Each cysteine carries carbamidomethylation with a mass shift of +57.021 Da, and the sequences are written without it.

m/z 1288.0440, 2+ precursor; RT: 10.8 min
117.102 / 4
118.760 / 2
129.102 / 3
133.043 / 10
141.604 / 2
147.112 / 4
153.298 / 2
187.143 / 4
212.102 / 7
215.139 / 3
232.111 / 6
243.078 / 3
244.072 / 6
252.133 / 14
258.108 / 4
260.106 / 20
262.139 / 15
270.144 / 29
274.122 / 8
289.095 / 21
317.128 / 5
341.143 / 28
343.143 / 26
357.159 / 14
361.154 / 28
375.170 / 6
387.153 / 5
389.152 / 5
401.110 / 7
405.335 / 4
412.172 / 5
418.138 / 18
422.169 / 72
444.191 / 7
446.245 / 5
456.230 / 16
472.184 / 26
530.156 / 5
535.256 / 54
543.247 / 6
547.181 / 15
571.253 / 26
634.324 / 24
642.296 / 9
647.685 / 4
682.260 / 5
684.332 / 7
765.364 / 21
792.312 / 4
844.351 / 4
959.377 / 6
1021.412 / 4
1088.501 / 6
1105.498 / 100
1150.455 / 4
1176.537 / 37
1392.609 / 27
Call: VCTICQEEYSEAPNEMVICDK (0.99)
Chemical formula: C105H167N27O40S4
Precursor mass error: -0.5 ppm
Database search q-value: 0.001
Precursor neutral mass: 2574.073 Da
Order not fixed by the main ion series: V1-C2, I4-Y9, S10-E11, P13-E15
Labelled peaks: y1 = 147.112; y2 = 262.139; y3 = 422.169; y4 = 535.256; y5 = 634.324; y6 = 765.364; y9 = 1105.498; y10 = 1176.537; y12 = 1392.609; b2 = 260.106; b3 = 361.154; y1-H2O = 129.102; b3-H2O = 343.143; b4-H2O = 456.230; a2 = 232.111; TI-CO internal = 187.143; PN internal = 212.102; TI internal = 215.139; QE internal = 258.108; IC internal = 274.122; CQ internal = 289.095; PNE internal = 341.143; CTI-H2O internal = 357.159; CTI internal = 375.170; QEE internal = 387.153; CQE internal = 418.138; PNEM internal = 472.184; CQEE internal = 547.181; PNEMV internal = 571.253; imm. C(cam) = 133.043

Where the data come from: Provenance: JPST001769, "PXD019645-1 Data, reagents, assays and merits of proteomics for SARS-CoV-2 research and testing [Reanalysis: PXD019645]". enzyme=trypsin. Data acquired on Orbitrap Fusion Lumos.